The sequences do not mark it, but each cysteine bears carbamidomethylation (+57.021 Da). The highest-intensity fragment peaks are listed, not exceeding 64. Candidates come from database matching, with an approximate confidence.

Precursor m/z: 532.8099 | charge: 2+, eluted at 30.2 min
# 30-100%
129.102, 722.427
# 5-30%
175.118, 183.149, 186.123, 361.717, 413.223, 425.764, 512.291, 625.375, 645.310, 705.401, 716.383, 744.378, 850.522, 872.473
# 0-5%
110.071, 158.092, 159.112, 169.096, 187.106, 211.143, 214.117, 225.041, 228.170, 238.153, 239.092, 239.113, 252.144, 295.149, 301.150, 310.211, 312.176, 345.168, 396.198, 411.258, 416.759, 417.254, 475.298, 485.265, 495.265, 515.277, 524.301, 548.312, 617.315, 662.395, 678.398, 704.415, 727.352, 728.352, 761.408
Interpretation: N[+0.9840]VKPLVTHR (high)
Modified residues: deamidation on N1
Elemental formula: C47H81N15O13
Theoretical neutral mass: 1063.6138 Da
Cleavages seen: 8 of 8
Fragment annotation: 722.427 y6, 512.291 y4, 625.375 y5, 175.118 y1, 361.717 y6(2+), 413.223 y3, 183.149 PL-28 internal, 425.764 y7(2+), 850.522 y7, 705.401 y6-17, 211.143 PL internal, 187.106 a2, 295.149 y2-17, 110.071 immonium H, 396.198 y3-17, 228.170 VK internal, 312.176 y2, 417.254 y7-17(2+), 548.312 PLVTH internal, 704.415 y6-18, 416.759 y7-18(2+), 475.298 y8(2+), 495.265 y4-17, 239.113 TH internal, 524.301 parent-17(2+), 158.092 y1-17, 310.211 PLV internal, 411.258 PLVT internal

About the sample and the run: Species sampled: Homo sapiens. Fragmentation | HCD.